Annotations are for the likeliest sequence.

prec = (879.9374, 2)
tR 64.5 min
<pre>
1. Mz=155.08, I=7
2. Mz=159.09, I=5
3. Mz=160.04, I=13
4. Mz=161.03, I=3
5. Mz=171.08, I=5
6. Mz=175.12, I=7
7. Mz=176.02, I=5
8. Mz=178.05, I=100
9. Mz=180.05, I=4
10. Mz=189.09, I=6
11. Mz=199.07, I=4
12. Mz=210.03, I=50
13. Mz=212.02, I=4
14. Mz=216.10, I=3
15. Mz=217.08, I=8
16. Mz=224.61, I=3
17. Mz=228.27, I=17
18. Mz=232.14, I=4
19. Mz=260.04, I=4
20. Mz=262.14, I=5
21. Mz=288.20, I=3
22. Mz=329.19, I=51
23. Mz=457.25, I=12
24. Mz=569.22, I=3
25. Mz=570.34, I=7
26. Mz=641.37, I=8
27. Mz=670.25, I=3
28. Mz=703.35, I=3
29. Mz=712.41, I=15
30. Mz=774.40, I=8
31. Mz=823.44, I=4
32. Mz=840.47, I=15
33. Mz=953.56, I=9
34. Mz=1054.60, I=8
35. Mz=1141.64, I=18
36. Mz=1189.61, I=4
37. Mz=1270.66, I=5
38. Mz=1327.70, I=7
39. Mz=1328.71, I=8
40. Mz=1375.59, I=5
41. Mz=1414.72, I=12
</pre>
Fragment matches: 155.08 = int. PG; 175.12 = y1; 189.09 = a2; 199.07 = b2-H2O; 216.10 = int. QS; 217.08 = b2; 232.14 = y2; 329.19 = y3; 457.25 = y4; 570.34 = y5; 641.37 = y6; 712.41 = y7; 823.44 = y8-NH3; 840.47 = y8; 953.56 = y9; 1054.60 = y10; 1141.64 = y11; 1327.70 = y13; 1328.71 = y13 isotope; 1414.72 = y14
Shortlist:
1. SEQSGESTLQAALQPGR, probability 99%
Precursor error: +3.3 ppm
Matched intensity: 46%
Cleavages seen: 14 of 16
Neutral mass: 1757.860 Da

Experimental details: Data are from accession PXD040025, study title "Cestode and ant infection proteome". Species of origin: Temnothorax nylanderi. Proteins were proteolysed with trypsin. Instrument: Q Exactive HF; fragmentation: HCD.